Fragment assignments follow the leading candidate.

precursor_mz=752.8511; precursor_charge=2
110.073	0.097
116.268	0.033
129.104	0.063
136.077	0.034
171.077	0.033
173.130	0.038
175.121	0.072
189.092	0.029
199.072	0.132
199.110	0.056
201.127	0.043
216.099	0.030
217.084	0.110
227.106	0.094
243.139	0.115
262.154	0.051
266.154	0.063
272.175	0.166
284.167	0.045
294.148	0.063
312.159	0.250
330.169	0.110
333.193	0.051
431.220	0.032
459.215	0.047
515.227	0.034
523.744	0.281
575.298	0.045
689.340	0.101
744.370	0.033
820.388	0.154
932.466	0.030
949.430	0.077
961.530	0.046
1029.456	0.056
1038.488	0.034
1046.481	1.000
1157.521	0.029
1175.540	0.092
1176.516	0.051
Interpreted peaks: 175.121 -> y1 +R, 262.154 -> y2 +S, 333.193 -> y3 +A, 575.298 -> y5 +NQ, 689.340 -> y6 +N, 820.388 -> y7 +M, 949.430 -> y8 +E, 1046.481 -> y9 +P, 523.744 -> y9++, 1175.540 -> y10 +E, 217.084 -> b2 +ES, 330.169 -> b3 +L, 459.215 -> b4 +E, 1029.456 -> y9-NH3, 515.227 -> y9-NH3++, 1157.521 -> y10-H2O, 199.072 -> b2-H2O, 312.159 -> b3-H2O, 189.092 -> a2, 431.220 -> a4, 173.130 -> internal-SL-CO, 199.110 -> internal-EP-CO, 201.127 -> internal-SL, 227.106 -> internal-EP, 243.139 -> internal-LE
Rank 1: ESLEPEMNNQASR (confident)
Modifications: none | Monoisotopic mass: 1503.6624 Da | Mass error: +16.8 ppm | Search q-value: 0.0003 | Organism: Homo sapiens | Order not fixed by the main ion series: E1-S2, N9-Q10

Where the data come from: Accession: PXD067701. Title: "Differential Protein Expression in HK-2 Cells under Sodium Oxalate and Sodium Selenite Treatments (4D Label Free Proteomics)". Organism of origin: Homo sapiens. The sample: strain: HK-2; material: cells; treatment: sodium oxalate. Digested with trypsin. Spectra were recorded on Q Exactive using HCD fragmentation.